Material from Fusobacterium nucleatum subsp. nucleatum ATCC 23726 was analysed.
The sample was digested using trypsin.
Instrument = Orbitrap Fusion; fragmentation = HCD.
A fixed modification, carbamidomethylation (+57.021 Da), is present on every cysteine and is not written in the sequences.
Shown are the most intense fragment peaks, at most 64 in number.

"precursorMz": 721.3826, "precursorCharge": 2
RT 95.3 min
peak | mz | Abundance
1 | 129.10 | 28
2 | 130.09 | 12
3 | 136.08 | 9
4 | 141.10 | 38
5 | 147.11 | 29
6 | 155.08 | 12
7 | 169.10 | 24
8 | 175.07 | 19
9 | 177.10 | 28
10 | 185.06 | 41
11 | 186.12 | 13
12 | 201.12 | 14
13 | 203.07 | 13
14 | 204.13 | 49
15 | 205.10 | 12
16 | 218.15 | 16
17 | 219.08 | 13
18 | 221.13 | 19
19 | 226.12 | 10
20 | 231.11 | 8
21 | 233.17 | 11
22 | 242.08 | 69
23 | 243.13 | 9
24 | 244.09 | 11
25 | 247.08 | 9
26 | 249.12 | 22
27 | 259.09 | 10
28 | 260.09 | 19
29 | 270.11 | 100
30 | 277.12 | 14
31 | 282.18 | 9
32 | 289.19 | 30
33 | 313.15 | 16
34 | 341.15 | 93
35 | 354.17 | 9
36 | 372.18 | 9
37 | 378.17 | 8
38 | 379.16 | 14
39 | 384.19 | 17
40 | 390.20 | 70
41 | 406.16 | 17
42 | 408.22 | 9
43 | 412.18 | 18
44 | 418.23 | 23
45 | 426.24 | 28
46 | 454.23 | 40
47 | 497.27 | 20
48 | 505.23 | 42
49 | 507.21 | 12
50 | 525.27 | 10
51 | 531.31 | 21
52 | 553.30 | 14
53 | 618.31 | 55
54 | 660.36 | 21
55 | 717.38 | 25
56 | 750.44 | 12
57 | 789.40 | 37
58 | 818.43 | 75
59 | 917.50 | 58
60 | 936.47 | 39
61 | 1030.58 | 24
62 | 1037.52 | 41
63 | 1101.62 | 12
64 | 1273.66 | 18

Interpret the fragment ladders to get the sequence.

With m/z 721.3826 and charge 2+, the precursor has a neutral mass of 1440.751 Da.

Beginning at water plus a proton (19.018), read the y ions from the C-terminus:
y1 147.11: +128.09 = K
y2 204.13: +57.02 = G
y 390.20: +186.07 = tentatively W, or A + D, or E + G, order unknown
y 505.23: +115.03 = D
y 618.31: +113.08 = L/I
y 717.38: +99.07 = V
y 818.43: +101.05 = T
y 917.50: +99.07 = V
y 1030.58: +113.08 = L/I
y 1101.62: +71.04 = A
y 1273.66: +172.04 = tentatively D + G, order unknown
Remainder from the last y ion to MH+: 168.10 = tentatively A + P, order unknown

The b ladder begins at 1.007 (a proton) and is read from the N-terminus:
b2 169.10: +168.09 = tentatively A + P, order unknown
b3 226.12: +57.02 = G
b4 341.15: +115.03 = D
b5 412.18: +71.03 = A
b6 525.27: +113.09 = L/I

These steps get as far as {168.09}GDALVTVLD{186.07}GK, leaving the gaps open. L stands for leucine or isoleucine, which have the same mass.

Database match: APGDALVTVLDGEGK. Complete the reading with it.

168.09: AP, 168.090 by calculation
186.07: GE, 186.064 by calculation
Peptide mass: 1440.746 Da (calculated).

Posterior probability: 0.99
Assigned peaks: 270.11 -> internal PGD, 341.15 -> b(4), 818.43 -> y(8), 390.20 -> y(4), 917.50 -> y(9), 618.31 -> y(6), 204.13 -> y(2), 505.23 -> y(5), 454.23 -> internal PGDAL, 141.10 -> a(2), 147.11 -> y(1), 129.10 -> y(1)-18, 717.38 -> y(7), 1030.58 -> y(10), 169.10 -> b(2), 497.27 -> a(6), 1273.66 -> y(13), 412.18 -> b(5), 384.19 -> a(5), 313.15 -> a(4), 201.12 -> internal VT, 553.30 -> internal PGDALV, 186.12 -> y(2)-18, 130.09 -> y(1)-17, 155.08 -> internal PG, 1101.62 -> y(11), 244.09 -> internal GDA, 226.12 -> b(3), 525.27 -> b(6)
Apparently also in the isolation window: DSGFTFEELEAAK [z=2] - 203.07 -> b(2), 218.15 -> y(2), 260.09 -> b(3), 289.19 -> y(3), 418.23 -> y(4), 531.31 -> y(5), 660.36 -> y(6), 789.40 -> y(7), 936.47 -> y(8), 1037.52 -> y(9)